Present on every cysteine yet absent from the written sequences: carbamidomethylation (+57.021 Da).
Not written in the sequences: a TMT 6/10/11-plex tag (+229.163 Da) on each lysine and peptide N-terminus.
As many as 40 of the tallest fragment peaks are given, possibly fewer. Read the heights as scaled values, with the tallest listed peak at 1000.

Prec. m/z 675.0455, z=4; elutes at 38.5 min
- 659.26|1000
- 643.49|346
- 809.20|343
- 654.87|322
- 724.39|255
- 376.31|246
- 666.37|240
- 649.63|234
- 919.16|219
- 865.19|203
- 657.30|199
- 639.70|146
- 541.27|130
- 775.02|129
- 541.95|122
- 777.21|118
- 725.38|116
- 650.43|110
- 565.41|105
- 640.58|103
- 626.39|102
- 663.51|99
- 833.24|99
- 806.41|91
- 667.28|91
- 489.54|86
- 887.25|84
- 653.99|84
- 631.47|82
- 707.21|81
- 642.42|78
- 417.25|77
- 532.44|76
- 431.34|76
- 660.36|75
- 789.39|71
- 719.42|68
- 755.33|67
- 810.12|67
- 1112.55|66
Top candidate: DYGPGSYGGM(ox)DRDYGHGSYGGQR
Match probability: 90%
Other possibilities: nothing close
Modifications: oxidation on M10; Calculated monoisotopic mass: 2696.1513 Da; Error: +0.6 ppm; Cleavages seen: 8 of 22; Taxon: Homo sapiens
Marked peaks: y4 417.25, y8++ 431.34, y10++ 541.27, b3 565.41, y17+++ 631.47, b5 719.42, y7 724.39, y7 M+1 725.38, b6-NH3 789.39, b6 806.41, b13++ 809.20, y16++ 865.19, b15++ 919.16

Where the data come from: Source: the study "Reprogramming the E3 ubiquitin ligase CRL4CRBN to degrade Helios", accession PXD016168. Sample from Homo sapiens. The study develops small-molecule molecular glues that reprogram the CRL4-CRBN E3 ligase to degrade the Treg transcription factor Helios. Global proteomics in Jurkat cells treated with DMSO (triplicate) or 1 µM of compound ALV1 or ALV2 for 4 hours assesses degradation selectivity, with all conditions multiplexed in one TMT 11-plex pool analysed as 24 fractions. Sample conditions: run type: fraction series; strain: Jurkat; material: cells; health: T-cell acute lymphoblastic leukemia cell line; time: 4 hours; tmt channels: vehicle (DMSO) x3, ALV1 1 µM, ALV2 1 µM; fraction: 13. Protein cleavage by trypsin. Note that the data were acquired on Orbitrap Fusion Lumos with CID fragmentation. MS2 resolution: low (0.5 m/z tolerance).